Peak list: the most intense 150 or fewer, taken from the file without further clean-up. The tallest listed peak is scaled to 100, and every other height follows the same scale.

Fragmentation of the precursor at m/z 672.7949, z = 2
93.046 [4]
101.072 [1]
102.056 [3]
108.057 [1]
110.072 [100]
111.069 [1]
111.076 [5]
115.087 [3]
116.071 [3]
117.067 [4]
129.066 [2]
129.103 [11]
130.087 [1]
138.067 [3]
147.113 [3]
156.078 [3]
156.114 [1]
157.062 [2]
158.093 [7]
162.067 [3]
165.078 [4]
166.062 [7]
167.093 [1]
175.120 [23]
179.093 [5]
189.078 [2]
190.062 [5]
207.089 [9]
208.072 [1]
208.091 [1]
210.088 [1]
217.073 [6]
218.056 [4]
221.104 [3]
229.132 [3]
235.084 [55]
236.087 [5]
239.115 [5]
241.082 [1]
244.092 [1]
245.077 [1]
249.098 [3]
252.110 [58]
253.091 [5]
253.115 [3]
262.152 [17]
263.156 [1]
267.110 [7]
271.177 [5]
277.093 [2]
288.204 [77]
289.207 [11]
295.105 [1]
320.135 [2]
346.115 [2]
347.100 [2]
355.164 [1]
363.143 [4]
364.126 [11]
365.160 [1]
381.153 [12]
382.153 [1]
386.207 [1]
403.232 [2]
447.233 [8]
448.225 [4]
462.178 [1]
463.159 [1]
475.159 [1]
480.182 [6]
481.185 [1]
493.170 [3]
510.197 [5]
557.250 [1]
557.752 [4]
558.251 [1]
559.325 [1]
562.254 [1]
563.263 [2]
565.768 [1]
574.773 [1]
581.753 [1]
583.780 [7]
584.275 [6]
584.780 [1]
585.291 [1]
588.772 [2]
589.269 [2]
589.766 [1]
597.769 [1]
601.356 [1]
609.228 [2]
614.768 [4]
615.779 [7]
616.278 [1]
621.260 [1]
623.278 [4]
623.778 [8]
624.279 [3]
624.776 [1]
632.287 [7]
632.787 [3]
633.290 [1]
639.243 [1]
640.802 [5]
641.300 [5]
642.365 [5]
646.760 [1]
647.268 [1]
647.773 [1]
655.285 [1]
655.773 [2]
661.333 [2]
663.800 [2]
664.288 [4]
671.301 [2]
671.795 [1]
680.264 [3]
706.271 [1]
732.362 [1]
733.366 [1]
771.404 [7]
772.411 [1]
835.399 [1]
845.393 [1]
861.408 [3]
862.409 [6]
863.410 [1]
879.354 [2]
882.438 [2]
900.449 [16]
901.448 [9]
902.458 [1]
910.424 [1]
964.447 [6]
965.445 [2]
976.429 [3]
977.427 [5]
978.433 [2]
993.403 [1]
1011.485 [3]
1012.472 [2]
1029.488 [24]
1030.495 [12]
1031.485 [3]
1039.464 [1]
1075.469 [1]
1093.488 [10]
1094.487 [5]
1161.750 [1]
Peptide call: NHEEEM[+15.9949]K[+27.9949]DLR
How sure: high, 90%
Other contenders: none close
PTMs: oxidation on M6 and formylation on K7 | Elemental formula: C53H85N17O22S | Theoretical neutral mass: 1343.5776 Da | Mass error: -1.7 ppm | Matched intensity: 66% | From protein: Keratin, type I cytoskeletal 10 (KRT10, P13645) | Species: Homo sapiens | Neutral mass: 1343.575 Da
Ion assignments: y1+ = 175.120, y2+ = 288.204, y3+ = 403.232, y4+ = 559.325, y6+ = 835.399, y7+ = 964.447, y8+ = 1093.488, y9++ = 615.779, b2+ = 252.110, b3+ = 381.153, b4+ = 510.197, b5+ = 639.243, y1-NH3+ = 158.093, y2-NH3+ = 271.177, y3-NH3+ = 386.207, y5-CH4SO+ = 642.365, y6-CH4SO+ = 771.404, y7-CH4SO+ = 900.449, y8-CH4SO+ = 1029.488, y8-H2O+ = 1075.469, y9-CH4SO++ = 583.780, b2-NH3+ = 235.084, b3-H2O+ = 363.143, b3-NH3+ = 364.126, b4-NH3+ = 493.170, precursor-CH4SO++ = 640.802, precursor-H2O++ = 663.800, precursor-NH3++ = 664.288, internal-HE-CO = 239.115, internal-HE-H2O = 249.098, internal-HE = 267.110, immonium E = 102.056, immonium H = 110.072, immonium H 13C = 111.076, b2-NH3+ 13C = 236.087, b2+ 13C = 253.115, y2+ 13C = 289.207, b3+ 13C = 382.153, y9++ 13C = 616.278, precursor-CH4SO++ 13C = 641.300, y6-CH4SO+ 13C = 772.411, y7-CH4SO+ 13C = 901.448, y7-CH4SO+ 13C2 = 902.458, y7+ 13C = 965.445, y8-CH4SO+ 13C = 1030.495, y8+ 13C = 1094.487

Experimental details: The sample material stems from Homo sapiens. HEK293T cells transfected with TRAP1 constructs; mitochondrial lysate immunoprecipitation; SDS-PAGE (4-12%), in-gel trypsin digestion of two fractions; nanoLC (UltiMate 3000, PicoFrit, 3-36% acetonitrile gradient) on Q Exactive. Sample conditions: strain: HEK293T; material: mitochondrial lysate pull-down; treatment: bait: TRAP1 wild type. The digesting enzyme was trypsin. Instrument = Q Exactive; fragmentation = HCD.